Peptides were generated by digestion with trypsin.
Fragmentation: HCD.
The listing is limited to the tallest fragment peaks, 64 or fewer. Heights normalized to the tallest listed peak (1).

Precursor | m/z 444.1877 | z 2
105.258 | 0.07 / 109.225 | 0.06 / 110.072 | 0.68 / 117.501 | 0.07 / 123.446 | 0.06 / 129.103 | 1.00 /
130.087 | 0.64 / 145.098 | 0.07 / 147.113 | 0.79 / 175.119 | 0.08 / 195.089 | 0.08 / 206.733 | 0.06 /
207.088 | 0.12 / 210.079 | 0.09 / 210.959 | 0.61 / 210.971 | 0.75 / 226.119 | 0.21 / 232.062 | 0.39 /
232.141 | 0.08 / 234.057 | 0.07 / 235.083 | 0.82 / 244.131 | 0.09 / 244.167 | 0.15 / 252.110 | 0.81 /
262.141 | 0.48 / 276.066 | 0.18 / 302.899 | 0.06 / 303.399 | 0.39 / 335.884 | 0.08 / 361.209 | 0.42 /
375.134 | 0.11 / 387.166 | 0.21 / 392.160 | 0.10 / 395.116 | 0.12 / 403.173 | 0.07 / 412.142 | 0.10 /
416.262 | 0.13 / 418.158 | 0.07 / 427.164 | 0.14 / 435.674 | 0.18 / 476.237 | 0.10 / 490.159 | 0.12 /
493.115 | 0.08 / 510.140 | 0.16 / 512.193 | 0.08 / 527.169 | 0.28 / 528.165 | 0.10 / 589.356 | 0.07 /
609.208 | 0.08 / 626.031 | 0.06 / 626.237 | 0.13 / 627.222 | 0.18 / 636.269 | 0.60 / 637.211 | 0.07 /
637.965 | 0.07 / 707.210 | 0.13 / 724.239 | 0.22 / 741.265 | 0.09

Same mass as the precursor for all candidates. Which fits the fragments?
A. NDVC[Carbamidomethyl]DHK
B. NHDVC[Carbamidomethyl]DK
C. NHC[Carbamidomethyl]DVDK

C (NHC[Carbamidomethyl]DVDK).

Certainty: 99%
Fragment ions:
  147.113 y1
  262.141 y2
  361.209 y3
  476.237 y4
  636.269 y5
  387.166 y6++
  252.110 b2
  412.142 b3
  527.169 b4
  626.237 b5
  741.265 b6
  129.103 y1-H2O
  130.087 y1-NH3
  244.131 y2-H2O
  235.083 b2-NH3
  395.116 b3-NH3
  510.140 b4-NH3
  609.208 b5-NH3
  724.239 b6-NH3
  435.674 precursor-NH3++
  276.066 internal C[Carbamidomethyl]D
  375.134 internal C[Carbamidomethyl]DV
  490.159 internal C[Carbamidomethyl]DVD
  512.193 internal HC[Carbamidomethyl]DV
  110.072 imm(H)